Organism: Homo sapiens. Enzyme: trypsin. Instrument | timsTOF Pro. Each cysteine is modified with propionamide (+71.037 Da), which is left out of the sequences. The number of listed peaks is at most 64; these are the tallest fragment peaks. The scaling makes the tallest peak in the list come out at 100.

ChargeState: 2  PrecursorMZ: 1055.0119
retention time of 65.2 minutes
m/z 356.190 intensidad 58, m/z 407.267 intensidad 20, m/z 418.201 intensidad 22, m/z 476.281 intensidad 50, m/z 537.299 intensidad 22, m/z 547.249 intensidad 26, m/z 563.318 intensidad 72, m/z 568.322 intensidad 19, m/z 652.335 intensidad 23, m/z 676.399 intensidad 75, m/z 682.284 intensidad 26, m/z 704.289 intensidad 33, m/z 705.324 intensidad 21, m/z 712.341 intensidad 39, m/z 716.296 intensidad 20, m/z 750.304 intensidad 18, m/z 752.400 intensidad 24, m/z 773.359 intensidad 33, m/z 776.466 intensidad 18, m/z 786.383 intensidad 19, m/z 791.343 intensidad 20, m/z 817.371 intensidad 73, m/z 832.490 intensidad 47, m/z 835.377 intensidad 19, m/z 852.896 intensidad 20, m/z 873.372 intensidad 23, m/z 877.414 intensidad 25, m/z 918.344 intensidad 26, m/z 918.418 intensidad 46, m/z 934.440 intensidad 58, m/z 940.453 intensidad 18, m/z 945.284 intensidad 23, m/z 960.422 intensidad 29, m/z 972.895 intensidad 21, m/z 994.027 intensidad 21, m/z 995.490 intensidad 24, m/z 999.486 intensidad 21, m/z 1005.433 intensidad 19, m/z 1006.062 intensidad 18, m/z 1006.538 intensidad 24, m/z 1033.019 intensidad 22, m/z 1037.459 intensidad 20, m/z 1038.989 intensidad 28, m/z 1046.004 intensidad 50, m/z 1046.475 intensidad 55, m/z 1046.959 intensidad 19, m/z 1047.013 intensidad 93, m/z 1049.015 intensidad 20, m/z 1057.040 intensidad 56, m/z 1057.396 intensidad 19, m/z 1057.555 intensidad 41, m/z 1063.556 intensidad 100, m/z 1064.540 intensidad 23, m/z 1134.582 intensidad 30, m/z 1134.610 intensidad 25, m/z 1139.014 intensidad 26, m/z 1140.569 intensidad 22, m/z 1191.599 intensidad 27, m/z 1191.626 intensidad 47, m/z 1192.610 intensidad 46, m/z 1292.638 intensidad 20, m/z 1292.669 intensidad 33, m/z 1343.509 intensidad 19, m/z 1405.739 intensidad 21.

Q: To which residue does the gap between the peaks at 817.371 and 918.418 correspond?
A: The distance between the peaks is 101.047, which fits the residue mass of threonine (T), 101.048.

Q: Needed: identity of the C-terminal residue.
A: Arginine, symbol R.

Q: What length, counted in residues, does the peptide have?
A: It contains 19 residues.

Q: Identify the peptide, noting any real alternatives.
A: LQNCCLTGAGCGVLSSTLR [0.99]

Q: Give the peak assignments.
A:
mz,ion
476.281,y4
563.318,y5
676.399,y6
832.490,y8
1006.538,y9
1063.556,y10
1134.582,y11
1191.626,y12
1292.669,y13
1405.739,y14
877.414,y16 2+
934.440,y17 2+
356.190,b3
704.289,b5
817.371,b6
918.418,b7
1046.475,b9
1046.004,prec-H2O 2+

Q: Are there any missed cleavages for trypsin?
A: No, none.

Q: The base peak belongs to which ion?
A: m/z 1063.556 represents y10, namely the last 10 residues (GCGVLSSTLR), charge 1+.

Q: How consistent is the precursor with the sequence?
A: Against the calculated m/z of 1055.0161, the error is -4.0 ppm.